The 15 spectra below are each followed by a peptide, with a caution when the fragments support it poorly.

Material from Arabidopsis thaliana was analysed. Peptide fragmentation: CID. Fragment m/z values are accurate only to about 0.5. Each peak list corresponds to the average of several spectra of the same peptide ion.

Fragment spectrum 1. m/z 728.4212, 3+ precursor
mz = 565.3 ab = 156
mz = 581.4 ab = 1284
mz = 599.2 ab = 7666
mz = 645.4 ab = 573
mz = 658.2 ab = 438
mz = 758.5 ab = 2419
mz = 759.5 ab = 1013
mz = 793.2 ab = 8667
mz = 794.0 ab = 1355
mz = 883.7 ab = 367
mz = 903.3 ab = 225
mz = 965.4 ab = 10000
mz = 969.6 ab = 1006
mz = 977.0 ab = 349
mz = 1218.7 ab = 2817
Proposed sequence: (itraq8)-IQVIPLHLPPGDPTPER
ID confidence: highly likely, 90%
Explained intensity: 91%
Explained peaks: 599.2 (y(5)) | 965.4 (y(9)) | 645.4 (b(3) +(itraq8)-IQV) | 758.5 (b(4) +I) | 1218.7 (b(8)) | 658.2 (b(9)++ +P) | 793.2 (b(12)++ +PGD) | 581.4 (y(5)-H2O) | 759.5 (b(4) iso1)

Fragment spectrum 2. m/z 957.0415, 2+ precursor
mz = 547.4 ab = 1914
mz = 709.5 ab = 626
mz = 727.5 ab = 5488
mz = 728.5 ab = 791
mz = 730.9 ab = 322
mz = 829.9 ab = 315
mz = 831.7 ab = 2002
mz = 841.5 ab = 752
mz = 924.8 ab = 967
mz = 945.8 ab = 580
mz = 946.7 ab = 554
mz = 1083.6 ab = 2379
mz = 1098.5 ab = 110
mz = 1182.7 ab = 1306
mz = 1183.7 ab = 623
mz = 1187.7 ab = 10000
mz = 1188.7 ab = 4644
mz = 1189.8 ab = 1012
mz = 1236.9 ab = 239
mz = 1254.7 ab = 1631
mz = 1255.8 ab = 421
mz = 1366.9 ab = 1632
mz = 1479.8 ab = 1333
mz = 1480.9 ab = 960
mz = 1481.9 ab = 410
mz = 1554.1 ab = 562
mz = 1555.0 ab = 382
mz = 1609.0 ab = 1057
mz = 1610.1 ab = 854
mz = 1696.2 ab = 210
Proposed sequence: (itraq8)-EIIAVNQDPLGVQGR
ID confidence: almost certain, 99%
Explained intensity: 62%
From protein: Alpha-galactosidase 3 (AGAL3, Q8VXZ7)
Residues: 328-342
Explained peaks: 841.5 (y(8)) | 1083.6 (y(10) +NQ) | 1182.7 (y(11) +V) | 1366.9 (y(13) +IA) | 1479.8 (y(14) +I) | 547.4 (b(2) +(itraq8)-EI) | 1187.7 (b(8)) | 1554.1 (b(12)) | 709.5 (y(7)-NH3) | 1183.7 (y(11) iso1) | 1188.7 (b(8) iso1) | 1480.9 (y(14) iso1) | 1555.0 (b(12) iso1)

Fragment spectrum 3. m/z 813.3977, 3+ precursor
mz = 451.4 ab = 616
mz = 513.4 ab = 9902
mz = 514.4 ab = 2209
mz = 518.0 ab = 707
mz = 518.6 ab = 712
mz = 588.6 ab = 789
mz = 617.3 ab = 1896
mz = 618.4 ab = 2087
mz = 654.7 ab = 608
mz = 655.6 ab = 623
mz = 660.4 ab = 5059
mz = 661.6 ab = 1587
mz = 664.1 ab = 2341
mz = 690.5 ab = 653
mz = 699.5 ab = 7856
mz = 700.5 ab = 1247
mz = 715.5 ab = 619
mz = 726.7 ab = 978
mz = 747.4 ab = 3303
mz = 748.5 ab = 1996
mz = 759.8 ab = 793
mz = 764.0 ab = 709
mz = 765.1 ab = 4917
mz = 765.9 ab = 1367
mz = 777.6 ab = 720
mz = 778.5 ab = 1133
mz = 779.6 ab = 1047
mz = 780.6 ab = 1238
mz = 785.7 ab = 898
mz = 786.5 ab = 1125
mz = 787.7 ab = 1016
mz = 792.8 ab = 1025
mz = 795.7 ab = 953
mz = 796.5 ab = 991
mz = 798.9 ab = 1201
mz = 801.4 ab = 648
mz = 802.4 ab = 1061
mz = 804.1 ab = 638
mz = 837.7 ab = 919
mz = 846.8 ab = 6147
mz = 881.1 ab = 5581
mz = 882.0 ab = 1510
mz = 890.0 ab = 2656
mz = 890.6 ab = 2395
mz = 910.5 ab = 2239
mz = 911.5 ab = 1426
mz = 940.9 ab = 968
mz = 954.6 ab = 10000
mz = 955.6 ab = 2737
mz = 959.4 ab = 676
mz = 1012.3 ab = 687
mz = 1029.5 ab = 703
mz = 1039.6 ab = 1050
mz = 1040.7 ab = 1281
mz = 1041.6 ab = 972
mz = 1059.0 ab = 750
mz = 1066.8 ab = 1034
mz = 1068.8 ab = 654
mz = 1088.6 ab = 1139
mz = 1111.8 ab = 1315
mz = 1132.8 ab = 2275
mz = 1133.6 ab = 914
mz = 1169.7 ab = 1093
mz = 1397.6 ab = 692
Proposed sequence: (itraq8)-NVVC(cam)N(deam)FTEGAMYSFPQIR
ID confidence: about even, 60%
Alternatives: (itraq8)-N(deam)VVC(cam)NFTEGAMYSFPQIR (less likely, 35%)
From protein: Glutamate--glyoxylate aminotransferase 1 (GGAT1, Q9LR30)
Residues: 379-396
Explained peaks (top candidate): 513.4 (y(4)) | 660.4 (y(5) +F) | 747.4 (y(6) +S) | 910.5 (y(7) +Y) | 1169.7 (y(10) +GAM) | 617.3 (b(3) +(itraq8)-NVV) | 777.6 (b(4) +C(cam)) | 1039.6 (b(6) +N(deam)F) | 664.1 (b(9)++ +TEG) | 1397.6 (b(10) +A) | 699.5 (b(10)++) | 765.1 (b(11)++ +M) | 846.8 (b(12)++ +Y) | 890.0 (b(13)++ +S) | 1132.8 (b(17)++) | 654.7 (b(9)-H2O++) | 690.5 (b(10)-H2O++) | 881.1 (b(13)-H2O++) | 954.6 (b(14)-H2O++) | 514.4 (y(4) iso1) | 748.5 (y(6) iso1)

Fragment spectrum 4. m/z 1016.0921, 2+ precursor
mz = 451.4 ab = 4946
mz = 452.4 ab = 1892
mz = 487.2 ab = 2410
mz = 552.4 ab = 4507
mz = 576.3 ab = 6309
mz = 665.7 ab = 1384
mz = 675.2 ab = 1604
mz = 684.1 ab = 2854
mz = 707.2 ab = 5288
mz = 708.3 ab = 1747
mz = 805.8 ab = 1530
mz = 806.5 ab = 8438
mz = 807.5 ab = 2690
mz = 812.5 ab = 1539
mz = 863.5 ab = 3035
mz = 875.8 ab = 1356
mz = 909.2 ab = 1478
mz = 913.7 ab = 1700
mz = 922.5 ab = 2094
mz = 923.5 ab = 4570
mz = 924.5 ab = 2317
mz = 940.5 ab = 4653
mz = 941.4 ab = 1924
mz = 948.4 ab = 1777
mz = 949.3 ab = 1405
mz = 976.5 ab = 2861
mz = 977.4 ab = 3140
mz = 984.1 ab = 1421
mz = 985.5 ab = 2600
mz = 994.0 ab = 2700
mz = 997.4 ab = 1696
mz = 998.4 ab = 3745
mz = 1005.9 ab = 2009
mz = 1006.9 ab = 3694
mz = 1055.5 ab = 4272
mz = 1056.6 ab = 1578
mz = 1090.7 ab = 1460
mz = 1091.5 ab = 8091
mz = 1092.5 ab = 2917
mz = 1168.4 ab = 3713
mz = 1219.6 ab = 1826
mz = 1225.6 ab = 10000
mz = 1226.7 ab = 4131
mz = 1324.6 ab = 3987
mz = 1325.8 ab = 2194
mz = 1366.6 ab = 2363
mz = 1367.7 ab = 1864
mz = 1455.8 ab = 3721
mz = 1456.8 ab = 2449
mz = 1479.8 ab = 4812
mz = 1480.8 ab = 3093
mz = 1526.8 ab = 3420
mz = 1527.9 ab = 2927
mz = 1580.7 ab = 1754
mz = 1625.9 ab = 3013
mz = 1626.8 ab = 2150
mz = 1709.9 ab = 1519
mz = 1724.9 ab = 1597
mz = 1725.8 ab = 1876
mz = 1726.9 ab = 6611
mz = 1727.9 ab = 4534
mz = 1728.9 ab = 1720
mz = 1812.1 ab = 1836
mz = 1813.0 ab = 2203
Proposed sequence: (itraq8)-TVAMVGLDQFITK(itraq8)
ID confidence: almost certain, 99%
Explained intensity: 67%
From protein: Elongation factor 2 (LOS1, Q9ASR1)
Residues: 451-463
Explained peaks: 451.4 (y(1) +K(itraq8)) | 552.4 (y(2) +T) | 812.5 (y(4) +FI) | 940.5 (y(5) +Q) | 1055.5 (y(6) +D) | 1168.4 (y(7) +L) | 1225.6 (y(8) +G) | 1324.6 (y(9) +V) | 1455.8 (y(10) +M) | 1526.8 (y(11) +A) | 1625.9 (y(12) +V) | 576.3 (b(3) +(itraq8)-TVA) | 707.2 (b(4) +M) | 806.5 (b(5) +V) | 863.5 (b(6) +G) | 976.5 (b(7) +L) | 1091.5 (b(8) +D) | 1219.6 (b(9) +Q) | 1366.6 (b(10) +F) | 1479.8 (b(11) +I) | 1580.7 (b(12) +T) | 922.5 (y(5)-H2O) | 487.2 (b(2)-H2O) | 1006.9 (p-H2O++) | 452.4 (y(1) iso1) | 708.3 (b(4) iso1) | 807.5 (b(5) iso1) | 941.4 (y(5) iso1) | 1056.6 (y(6) iso1) | 1092.5 (b(8) iso1) | 1226.7 (y(8) iso1) | 1367.7 (b(10) iso1) | 1456.8 (y(10) iso1) | 1480.8 (b(11) iso1) | 1527.9 (y(11) iso1) | 1626.8 (y(12) iso1)

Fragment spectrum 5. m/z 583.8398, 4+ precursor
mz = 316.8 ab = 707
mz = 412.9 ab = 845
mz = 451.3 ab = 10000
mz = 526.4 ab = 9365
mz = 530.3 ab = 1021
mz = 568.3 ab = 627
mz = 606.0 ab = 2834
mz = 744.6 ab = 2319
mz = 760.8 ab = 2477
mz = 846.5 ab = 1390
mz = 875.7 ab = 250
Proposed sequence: (itraq8)-GLSDFNLALDLGFLTK(itraq8)
ID confidence: about even, 60%
Explained peaks: 451.3 (y(1) +K(itraq8)) | 606.0 (y(8)++) | 412.9 (b(5)++) | 526.4 (b(7)++ +NL) | 760.8 (b(12)++)

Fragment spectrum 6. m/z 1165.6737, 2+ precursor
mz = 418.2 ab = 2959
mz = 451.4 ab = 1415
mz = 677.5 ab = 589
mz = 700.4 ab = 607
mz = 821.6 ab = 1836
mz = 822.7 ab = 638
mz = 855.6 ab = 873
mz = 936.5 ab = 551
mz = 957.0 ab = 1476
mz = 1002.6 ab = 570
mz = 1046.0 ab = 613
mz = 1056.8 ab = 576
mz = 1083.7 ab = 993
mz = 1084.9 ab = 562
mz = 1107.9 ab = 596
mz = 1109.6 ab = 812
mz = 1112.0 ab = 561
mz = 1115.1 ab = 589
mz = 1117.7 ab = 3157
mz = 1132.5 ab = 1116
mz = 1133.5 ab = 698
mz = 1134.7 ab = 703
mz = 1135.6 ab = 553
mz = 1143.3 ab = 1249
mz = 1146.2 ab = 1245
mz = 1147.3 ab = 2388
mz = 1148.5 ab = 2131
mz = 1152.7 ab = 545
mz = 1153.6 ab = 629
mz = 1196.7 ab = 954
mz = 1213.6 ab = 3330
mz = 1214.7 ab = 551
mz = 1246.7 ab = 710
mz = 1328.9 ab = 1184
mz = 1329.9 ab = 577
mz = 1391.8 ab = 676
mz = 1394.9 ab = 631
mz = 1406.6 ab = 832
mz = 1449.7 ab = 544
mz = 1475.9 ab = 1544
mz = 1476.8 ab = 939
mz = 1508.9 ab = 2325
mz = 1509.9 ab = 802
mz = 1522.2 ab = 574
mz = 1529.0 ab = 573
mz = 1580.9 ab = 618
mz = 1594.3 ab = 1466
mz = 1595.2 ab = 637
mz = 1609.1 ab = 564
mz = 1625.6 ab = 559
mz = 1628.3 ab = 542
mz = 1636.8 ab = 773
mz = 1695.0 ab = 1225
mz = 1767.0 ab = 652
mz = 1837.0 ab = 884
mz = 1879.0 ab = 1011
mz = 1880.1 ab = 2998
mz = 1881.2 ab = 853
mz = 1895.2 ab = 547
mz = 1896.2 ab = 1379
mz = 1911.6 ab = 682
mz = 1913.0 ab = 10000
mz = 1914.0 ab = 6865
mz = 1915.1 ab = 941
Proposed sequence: (itraq8)-IPNLIFDC(cam)GATFLLK(itraq8)
ID confidence: almost certain, 99%
Explained intensity: 54%
Explained peaks: 451.4 (y(1) +K(itraq8)) | 677.5 (y(3) +LL) | 1213.6 (y(8)) | 1328.9 (y(9) +D) | 1475.9 (y(10) +F) | 1913.0 (y(14)) | 957.0 (y(14)++) | 418.2 (b(1) +(itraq8)-I) | 855.6 (b(5)) | 1002.6 (b(6) +F) | 1117.7 (b(7) +D) | 1767.0 (b(13)) | 1880.1 (b(14) +L) | 1196.7 (y(8)-NH3) | 1895.2 (y(14)-H2O) | 1896.2 (y(14)-NH3) | 1636.8 (b(12)-NH3) | 1214.7 (y(8) iso1) | 1329.9 (y(9) iso1) | 1476.8 (y(10) iso1) | 1881.2 (b(14) iso1) | 1914.0 (y(14) iso1)

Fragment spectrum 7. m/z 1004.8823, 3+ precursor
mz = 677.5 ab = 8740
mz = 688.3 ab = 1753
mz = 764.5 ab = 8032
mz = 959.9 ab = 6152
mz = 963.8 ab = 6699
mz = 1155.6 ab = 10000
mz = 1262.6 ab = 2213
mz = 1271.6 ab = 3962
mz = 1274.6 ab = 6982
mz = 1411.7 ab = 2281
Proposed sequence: (itraq8)-MSFYTGLGIHQLLPDGTLSPEK(itraq8)
ID confidence: about even, 60%
Explained peaks: 677.5 (y(3) +PEK(itraq8)) | 764.5 (y(4) +S) | 1274.6 (b(9)) | 1411.7 (b(10) +H)

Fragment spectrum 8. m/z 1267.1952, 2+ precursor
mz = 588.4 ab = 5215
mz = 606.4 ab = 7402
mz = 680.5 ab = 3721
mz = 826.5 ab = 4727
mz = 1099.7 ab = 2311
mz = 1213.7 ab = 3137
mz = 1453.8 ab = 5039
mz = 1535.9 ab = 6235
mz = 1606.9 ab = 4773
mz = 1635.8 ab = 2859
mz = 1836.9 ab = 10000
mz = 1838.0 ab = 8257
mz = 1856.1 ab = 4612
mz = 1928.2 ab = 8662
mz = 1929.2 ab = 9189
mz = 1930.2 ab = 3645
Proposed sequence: (itraq8)-TSLPDVYAIGDVATFPMK(itraq8)
ID confidence: highly likely, 90%
Explained intensity: 77%
From protein: Monodehydroascorbate reductase 2 (MDAR2, Q93WJ8)
Residues: 288-305
Explained peaks: 826.5 (y(4)) | 1453.8 (y(11)) | 1928.2 (y(15)) | 606.4 (b(3) +(itraq8)-TSL) | 1535.9 (b(12)) | 1606.9 (b(13) +A) | 588.4 (b(3)-H2O) | 1836.9 (b(15)-H2O) | 1838.0 (b(15)-H2O iso1) | 1929.2 (y(15) iso1)

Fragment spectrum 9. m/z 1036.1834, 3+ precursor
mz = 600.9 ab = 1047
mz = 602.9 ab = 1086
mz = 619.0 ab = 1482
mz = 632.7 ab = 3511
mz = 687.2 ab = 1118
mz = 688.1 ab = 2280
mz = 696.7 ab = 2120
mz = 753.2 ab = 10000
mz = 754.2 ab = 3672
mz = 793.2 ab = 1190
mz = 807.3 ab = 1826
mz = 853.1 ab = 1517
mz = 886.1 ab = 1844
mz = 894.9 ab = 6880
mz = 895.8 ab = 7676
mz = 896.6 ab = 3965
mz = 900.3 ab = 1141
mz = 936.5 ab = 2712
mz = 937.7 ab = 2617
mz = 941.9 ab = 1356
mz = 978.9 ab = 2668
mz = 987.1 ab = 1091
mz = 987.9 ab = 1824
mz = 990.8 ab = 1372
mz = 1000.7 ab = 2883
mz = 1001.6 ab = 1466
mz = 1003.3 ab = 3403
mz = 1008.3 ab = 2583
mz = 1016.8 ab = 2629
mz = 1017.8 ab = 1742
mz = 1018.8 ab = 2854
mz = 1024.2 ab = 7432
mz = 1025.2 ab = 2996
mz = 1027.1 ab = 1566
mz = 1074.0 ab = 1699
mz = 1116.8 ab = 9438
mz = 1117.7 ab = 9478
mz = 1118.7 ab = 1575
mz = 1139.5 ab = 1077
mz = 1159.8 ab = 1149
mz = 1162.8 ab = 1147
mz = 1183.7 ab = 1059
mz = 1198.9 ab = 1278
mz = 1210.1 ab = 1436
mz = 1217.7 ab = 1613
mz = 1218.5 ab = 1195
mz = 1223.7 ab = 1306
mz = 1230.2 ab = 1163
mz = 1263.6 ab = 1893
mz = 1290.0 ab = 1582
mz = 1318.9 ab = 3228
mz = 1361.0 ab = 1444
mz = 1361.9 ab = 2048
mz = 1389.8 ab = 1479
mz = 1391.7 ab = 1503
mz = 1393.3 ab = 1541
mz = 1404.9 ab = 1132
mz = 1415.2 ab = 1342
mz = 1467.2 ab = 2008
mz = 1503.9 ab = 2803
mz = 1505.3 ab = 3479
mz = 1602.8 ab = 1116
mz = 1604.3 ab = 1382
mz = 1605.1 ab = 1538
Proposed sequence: (itraq8)-Q(pyro)IQ(deam)EC(cam)NW(ox)QIVNATTPANYFHVLR
ID confidence: about even, 45%
Alternatives: (itraq8)-Q(pyro)IQEC(cam)N(deam)W(ox)QIVNATTPANYFHVLR (less likely, 35%); (itraq8)-Q(pyro)IQEC(cam)NW(ox)Q(deam)IVNATTPANYFHVLR (less likely, 10%)
Explained peaks (top candidate): 1116.8 (y(9)) | 1217.7 (y(10) +T) | 1318.9 (y(11) +T) | 1389.8 (y(12) +A) | 1503.9 (y(13) +N) | 1290.0 (y(21)++) | 1263.6 (b(7)) | 632.7 (b(7)++) | 1391.7 (b(8) +Q) | 894.9 (b(12)++) | 1361.0 (b(20)++) | 886.1 (b(12)-H2O++) | 1218.5 (y(10) iso1)

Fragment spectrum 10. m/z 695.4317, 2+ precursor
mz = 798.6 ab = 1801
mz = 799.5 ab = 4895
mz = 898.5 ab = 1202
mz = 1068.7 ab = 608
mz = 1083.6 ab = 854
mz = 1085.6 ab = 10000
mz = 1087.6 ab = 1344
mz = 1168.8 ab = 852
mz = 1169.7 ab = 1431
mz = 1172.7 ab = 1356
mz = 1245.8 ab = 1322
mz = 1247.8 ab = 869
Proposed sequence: (itraq8)-SVTFVTK(itraq8)
ID confidence: about even, 60%
Explained peaks: 798.6 (y(4))

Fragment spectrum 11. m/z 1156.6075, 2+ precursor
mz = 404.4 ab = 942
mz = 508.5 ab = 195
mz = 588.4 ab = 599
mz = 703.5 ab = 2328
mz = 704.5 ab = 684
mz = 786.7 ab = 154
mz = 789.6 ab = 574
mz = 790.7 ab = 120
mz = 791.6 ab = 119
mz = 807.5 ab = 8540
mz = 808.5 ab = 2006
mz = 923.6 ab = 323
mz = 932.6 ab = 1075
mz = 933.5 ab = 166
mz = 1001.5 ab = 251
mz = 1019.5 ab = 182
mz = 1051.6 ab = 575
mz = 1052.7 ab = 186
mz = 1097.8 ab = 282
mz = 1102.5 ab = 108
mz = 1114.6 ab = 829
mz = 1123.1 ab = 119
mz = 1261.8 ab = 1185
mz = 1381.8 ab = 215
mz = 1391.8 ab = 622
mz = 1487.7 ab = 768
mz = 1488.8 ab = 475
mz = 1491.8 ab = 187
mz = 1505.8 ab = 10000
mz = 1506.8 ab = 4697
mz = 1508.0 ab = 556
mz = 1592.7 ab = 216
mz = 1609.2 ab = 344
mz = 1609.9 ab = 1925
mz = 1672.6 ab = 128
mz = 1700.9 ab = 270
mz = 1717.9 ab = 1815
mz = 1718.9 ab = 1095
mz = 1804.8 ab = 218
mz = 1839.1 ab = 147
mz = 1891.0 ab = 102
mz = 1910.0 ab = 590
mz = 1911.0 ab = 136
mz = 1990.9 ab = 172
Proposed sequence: (itraq8)-VALDTQSLEEDPDSGK(itraq8)
ID confidence: almost certain, 99%
Explained intensity: 89%
From protein: Tripeptidyl-peptidase 2 (TPP2, F4JVN6)
Residues: 310-325
Explained peaks: 807.5 (y(5)) | 1051.6 (y(7) +ED) | 1609.9 (y(12)) | 404.4 (b(1) +(itraq8)-V) | 588.4 (b(3) +AL) | 703.5 (b(4) +D) | 932.6 (b(6) +TQ) | 1261.8 (b(9) +SLE) | 1505.8 (b(11) +ED) | 1717.9 (b(13) +PD) | 1804.8 (b(14) +S) | 789.6 (y(5)-H2O) | 1491.8 (y(11)-NH3) | 1592.7 (y(12)-NH3) | 1891.0 (y(15)-H2O) | 1001.5 (b(7)-H2O) | 1114.6 (b(8)-H2O) | 1487.7 (b(11)-H2O) | 1700.9 (b(13)-NH3) | 704.5 (b(4) iso1) | 790.7 (y(5)-H2O iso1) | 808.5 (y(5) iso1) | 933.5 (b(6) iso1) | 1052.7 (y(7) iso1) | 1506.8 (b(11) iso1) | 1718.9 (b(13) iso1)

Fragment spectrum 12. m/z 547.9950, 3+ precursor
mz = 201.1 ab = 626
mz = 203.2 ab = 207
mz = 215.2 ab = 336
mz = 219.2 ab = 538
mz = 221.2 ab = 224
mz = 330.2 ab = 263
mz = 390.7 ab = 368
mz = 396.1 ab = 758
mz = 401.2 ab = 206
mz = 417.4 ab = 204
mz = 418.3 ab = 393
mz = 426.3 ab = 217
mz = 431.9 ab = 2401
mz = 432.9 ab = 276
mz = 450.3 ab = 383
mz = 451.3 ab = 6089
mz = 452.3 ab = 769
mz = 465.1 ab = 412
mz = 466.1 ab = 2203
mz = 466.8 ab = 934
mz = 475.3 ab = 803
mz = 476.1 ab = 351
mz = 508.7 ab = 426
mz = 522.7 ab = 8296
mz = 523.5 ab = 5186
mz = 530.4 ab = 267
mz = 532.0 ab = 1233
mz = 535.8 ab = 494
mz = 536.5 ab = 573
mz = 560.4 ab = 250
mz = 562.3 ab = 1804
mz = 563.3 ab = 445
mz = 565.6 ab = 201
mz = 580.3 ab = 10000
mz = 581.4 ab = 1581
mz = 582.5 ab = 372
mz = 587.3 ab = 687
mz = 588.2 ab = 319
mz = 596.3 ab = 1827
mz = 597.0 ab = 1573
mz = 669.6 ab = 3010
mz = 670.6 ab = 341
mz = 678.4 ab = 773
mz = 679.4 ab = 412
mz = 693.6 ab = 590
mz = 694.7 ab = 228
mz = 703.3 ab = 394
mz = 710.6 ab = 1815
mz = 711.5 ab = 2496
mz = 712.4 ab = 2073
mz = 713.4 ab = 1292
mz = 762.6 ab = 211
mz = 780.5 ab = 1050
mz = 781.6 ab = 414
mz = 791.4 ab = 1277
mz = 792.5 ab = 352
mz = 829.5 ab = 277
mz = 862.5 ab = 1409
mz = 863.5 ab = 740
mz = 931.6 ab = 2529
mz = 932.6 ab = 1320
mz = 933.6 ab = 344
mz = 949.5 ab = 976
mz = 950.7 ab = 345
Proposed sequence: (itraq8)-IMEIASLEK(itraq8)
ID confidence: almost certain, 99%
Explained intensity: 60%
Explained peaks: 451.3 (y(1) +K(itraq8)) | 580.3 (y(2) +E) | 780.5 (y(4) +SL) | 390.7 (y(4)++) | 426.3 (y(5)++ +A) | 418.3 (b(1) +(itraq8)-I) | 678.4 (b(3) +ME) | 791.4 (b(4) +I) | 862.5 (b(5) +A) | 431.9 (b(5)++) | 949.5 (b(6) +S) | 475.3 (b(6)++) | 532.0 (b(7)++ +L) | 596.3 (b(8)++ +E) | 562.3 (y(2)-H2O) | 931.6 (b(6)-H2O) | 522.7 (b(7)-H2O++) | 452.3 (y(1) iso1) | 581.4 (y(2) iso1) | 679.4 (b(3) iso1) | 781.6 (y(4) iso1) | 792.5 (b(4) iso1) | 863.5 (b(5) iso1) | 932.6 (b(6)-H2O iso1) | 950.7 (b(6) iso1)

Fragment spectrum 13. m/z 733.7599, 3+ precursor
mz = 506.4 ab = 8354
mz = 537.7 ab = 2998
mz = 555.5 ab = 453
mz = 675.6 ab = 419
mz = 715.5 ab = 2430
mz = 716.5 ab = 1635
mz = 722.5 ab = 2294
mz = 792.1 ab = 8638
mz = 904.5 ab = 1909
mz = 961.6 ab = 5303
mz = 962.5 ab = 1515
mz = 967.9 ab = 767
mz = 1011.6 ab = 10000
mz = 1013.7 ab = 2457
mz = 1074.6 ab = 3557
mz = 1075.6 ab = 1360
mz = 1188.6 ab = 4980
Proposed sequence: (itraq8)-TLAENAGLNPIAIVTELR
ID confidence: about even, 60%
Explained peaks: 1011.6 (y(9)) | 506.4 (y(9)++) | 904.5 (b(6)) | 961.6 (b(7) +G) | 1074.6 (b(8) +L) | 537.7 (b(8)++) | 1188.6 (b(9) +N) | 792.1 (b(13)++) | 962.5 (b(7) iso1) | 1075.6 (b(8) iso1)

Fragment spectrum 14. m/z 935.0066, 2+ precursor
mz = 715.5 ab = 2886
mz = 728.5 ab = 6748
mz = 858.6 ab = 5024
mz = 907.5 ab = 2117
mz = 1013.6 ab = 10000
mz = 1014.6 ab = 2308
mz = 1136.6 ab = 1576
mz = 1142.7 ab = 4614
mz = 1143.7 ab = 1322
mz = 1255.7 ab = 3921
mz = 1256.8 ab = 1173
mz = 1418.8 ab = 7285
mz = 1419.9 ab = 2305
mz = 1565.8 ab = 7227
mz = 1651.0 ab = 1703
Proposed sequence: (itraq8)-FYIQ(deam)PLSPTEAAAR
ID confidence: about even, 60%
Explained peaks: 715.5 (y(7)) | 728.5 (b(3) +(itraq8)-FYI) | 1136.6 (b(7)-H2O)

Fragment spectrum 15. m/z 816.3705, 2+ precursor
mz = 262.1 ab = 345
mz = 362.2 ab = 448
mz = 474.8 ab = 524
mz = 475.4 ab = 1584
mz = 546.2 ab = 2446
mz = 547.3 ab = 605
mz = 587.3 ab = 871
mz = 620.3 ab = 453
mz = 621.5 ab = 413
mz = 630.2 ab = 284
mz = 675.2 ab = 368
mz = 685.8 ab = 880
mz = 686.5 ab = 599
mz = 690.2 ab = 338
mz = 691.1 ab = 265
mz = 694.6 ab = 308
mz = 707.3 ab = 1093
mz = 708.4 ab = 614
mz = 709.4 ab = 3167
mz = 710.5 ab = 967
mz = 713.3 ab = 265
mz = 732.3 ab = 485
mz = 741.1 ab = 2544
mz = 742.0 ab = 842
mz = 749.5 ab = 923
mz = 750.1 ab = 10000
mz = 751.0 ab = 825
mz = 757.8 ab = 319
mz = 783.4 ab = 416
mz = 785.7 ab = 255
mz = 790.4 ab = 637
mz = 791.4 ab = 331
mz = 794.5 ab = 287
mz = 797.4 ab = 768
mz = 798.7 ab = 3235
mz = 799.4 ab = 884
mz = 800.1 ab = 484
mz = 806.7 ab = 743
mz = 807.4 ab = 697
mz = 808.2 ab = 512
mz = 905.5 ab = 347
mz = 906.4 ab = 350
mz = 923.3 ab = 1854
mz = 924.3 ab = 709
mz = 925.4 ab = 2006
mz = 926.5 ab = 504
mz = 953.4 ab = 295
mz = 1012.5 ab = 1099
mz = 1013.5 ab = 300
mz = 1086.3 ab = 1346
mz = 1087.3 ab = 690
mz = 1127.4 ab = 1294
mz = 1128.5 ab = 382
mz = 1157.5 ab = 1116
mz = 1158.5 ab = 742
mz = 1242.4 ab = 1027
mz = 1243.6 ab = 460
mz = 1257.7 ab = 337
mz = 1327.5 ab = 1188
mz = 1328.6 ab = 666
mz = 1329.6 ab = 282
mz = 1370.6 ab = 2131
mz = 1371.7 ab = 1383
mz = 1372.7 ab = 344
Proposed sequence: (itraq8)-GLAYDTSDDQQD
ID confidence: almost certain, 99%
Explained intensity: 48%
From protein: Ribulose bisphosphate carboxylase/oxygenase activase, chloroplastic (RCA, P10896)
Residues: 73-84
Explained peaks: 262.1 (y(2) +QD) | 620.3 (y(5) +DDQ) | 707.3 (y(6) +S) | 923.3 (y(8) +DT) | 1086.3 (y(9) +Y) | 1157.5 (y(10) +A) | 362.2 (b(1) +(itraq8)-G) | 475.4 (b(2) +L) | 546.2 (b(3) +A) | 709.4 (b(4) +Y) | 925.4 (b(6) +DT) | 1012.5 (b(7) +S) | 1127.4 (b(8) +D) | 1242.4 (b(9) +D) | 1370.6 (b(10) +Q) | 690.2 (y(6)-NH3) | 790.4 (y(7)-H2O) | 906.4 (y(8)-NH3) | 547.3 (b(3) iso1) | 708.4 (y(6) iso1) | 710.5 (b(4) iso1) | 791.4 (y(7)-H2O iso1) | 924.3 (y(8) iso1) | 926.5 (b(6) iso1) | 1013.5 (b(7) iso1) | 1087.3 (y(9) iso1) | 1128.5 (b(8) iso1) | 1158.5 (y(10) iso1) | 1243.6 (b(9) iso1) | 1371.7 (b(10) iso1)